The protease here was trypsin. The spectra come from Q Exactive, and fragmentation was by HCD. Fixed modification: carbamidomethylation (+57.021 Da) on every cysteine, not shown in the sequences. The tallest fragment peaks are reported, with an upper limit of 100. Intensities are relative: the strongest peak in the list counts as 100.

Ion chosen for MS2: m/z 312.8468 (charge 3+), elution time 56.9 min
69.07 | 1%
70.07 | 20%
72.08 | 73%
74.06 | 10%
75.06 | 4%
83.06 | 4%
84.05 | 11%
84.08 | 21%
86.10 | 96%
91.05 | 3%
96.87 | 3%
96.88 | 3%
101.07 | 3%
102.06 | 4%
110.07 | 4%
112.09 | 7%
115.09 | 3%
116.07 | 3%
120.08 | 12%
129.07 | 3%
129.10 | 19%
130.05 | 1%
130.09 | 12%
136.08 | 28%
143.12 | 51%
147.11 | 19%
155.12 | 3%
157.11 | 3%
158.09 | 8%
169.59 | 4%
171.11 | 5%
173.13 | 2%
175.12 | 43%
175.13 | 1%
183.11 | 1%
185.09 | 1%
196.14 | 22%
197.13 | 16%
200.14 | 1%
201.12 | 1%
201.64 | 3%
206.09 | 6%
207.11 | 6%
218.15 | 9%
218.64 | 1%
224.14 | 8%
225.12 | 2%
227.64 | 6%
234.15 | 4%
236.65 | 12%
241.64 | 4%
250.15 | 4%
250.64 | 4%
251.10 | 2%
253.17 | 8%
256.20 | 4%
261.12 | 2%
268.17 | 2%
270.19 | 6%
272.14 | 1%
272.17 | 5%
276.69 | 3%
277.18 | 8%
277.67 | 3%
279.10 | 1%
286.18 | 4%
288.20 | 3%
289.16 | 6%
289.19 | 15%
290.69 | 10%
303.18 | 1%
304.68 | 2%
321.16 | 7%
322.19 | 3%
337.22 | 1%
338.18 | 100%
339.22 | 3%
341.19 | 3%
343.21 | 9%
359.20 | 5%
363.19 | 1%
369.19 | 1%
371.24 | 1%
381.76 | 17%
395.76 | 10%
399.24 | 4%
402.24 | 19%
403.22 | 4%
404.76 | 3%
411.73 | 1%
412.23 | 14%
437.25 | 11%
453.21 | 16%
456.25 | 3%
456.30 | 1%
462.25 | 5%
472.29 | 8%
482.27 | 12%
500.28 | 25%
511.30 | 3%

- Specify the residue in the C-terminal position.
  R = arginine.

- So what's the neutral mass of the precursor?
  935.519 Da, the result of (m/z minus 1.00728) times 3.

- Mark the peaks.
  175.12	y1
288.20	y2
270.19	b2
399.24	b3
157.11	y1-H2O
158.09	y1-NH3
253.17	b2-NH3
371.24	a3
84.05	E-H2O immonium
86.10	L/I immonium
102.06	E immonium
112.09	R-NH3 immonium
136.08	Y immonium

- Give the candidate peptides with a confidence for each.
  RLESYLR
How sure: probable, 90%